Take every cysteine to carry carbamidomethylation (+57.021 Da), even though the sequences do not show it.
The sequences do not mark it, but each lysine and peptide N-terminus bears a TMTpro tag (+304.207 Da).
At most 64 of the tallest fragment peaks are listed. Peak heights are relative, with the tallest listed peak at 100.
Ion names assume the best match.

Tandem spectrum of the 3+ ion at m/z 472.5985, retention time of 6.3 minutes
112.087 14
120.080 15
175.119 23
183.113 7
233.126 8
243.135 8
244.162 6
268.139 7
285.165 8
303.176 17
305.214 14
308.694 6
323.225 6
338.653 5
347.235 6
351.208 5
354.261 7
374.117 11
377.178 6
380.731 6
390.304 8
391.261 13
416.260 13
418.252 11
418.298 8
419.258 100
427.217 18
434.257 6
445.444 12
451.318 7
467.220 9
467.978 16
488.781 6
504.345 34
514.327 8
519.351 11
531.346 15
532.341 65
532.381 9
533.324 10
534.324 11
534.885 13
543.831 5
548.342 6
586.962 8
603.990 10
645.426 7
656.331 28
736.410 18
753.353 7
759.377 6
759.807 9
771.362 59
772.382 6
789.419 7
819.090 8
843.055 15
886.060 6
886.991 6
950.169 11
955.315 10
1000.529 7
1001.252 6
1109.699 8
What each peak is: R-NH3 immonium = 112.087, y1 = 175.119, int(EL) = 243.135, y2-H2O = 285.165, y2 = 303.176, whole tag = 305.214, y6-H2O++ = 377.178, a1 = 391.261, y3 = 416.260, b1 = 419.258, a2 = 504.345, b2-H2O = 514.327, b2 = 532.341, b3 = 645.426, y5 = 656.331, y6-H2O = 753.353, y6 = 771.362, b6 = 1000.529
Assignment: NLLDE(-h2o)ELQR
Est. probability: 0.45
Runners-up: NLLDEE(-h2o)LQR (0.45)
Localization is not certain.
Protein match: Plectin (PLEC, Q15149) | Location: 2340-2348

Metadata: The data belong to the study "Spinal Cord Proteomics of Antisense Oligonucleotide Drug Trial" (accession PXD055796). This sample is of Homo sapiens origin. Experimental condition: run type: fraction series; material: spinal cord tissue; extract: high-pH reversed-phase peptide fraction; fraction: 49. Proteolytic enzyme: trypsin. Run on Orbitrap Astral, fragmented with HCD.